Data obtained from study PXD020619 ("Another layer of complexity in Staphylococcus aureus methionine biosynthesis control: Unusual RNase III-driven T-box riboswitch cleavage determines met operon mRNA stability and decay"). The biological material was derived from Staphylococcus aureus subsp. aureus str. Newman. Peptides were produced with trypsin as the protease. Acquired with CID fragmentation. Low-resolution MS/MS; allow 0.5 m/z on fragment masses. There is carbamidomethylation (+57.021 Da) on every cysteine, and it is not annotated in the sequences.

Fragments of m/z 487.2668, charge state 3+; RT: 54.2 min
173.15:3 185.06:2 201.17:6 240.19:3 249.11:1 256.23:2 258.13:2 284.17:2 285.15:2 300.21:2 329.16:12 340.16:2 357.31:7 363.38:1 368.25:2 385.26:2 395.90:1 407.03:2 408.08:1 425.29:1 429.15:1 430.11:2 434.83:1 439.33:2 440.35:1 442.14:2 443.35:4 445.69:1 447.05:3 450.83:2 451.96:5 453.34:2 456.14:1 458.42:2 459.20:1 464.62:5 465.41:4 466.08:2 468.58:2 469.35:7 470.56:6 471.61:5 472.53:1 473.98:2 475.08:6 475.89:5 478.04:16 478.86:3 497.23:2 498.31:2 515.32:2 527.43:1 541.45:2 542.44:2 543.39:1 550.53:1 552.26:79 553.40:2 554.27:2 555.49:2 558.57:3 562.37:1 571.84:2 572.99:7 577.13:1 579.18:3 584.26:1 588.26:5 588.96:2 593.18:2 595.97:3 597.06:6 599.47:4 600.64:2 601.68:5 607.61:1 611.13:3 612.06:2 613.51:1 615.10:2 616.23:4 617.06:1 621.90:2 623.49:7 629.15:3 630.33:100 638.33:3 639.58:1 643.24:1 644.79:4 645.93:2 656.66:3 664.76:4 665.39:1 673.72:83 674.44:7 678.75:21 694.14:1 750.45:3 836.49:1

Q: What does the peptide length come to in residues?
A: Number of residues: 13.

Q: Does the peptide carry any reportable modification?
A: Yes, the following: a heavy SILAC label on K10 and a heavy SILAC label on R13.

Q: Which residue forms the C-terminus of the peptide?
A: Arginine, symbol R.

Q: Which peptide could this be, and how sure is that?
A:
1. ISGVPIVDNK(+8.01)EDR(+10.01)	0.99

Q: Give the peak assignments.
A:
  630.33 y11^2
  673.72 y12^2
  552.26 y9^2
  329.16 a4
  357.31 b4
  201.17 b2
  173.15 a2

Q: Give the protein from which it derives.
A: Inosine-5'-monophosphate dehydrogenase (guaB, P65169), residues 120 to 132.

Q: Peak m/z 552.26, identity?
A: Ion y9^2 is the peak at m/z 552.26: the last 9 residues (PIVDNKEDR), charge 2+.